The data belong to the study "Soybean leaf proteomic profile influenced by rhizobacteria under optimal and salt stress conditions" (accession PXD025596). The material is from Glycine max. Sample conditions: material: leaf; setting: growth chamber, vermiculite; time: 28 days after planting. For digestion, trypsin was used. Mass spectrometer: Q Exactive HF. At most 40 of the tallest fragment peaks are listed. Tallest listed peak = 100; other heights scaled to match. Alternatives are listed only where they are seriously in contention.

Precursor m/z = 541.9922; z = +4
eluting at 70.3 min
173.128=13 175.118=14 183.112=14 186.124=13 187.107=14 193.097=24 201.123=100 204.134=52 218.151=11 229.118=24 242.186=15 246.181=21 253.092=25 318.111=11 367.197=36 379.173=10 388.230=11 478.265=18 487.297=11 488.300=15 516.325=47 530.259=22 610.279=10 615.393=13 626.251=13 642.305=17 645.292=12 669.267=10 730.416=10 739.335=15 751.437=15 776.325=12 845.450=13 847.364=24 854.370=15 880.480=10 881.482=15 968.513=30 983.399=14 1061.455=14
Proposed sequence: VETGHQDTVHDVAMDYYGK, 90%
Elemental formula: C93H137N25O33S
Monoisotopic mass: 2163.9531 Da
Explained intensity: 46%
Cleavages seen: 8 of 18
Neutral mass: 2163.940 Da
Fragment matches:
* 186.124 = y2-H2O
* 187.107 = y2-NH3
* 201.123 = a2
* 204.134 = y2
* 229.118 = b2
* 253.092 = int. HD
* 318.111 = int. AMD
* 367.197 = y3
* 530.259 = y4
* 645.292 = y5
* 776.325 = y6
* 847.364 = y7
* 1061.455 = y9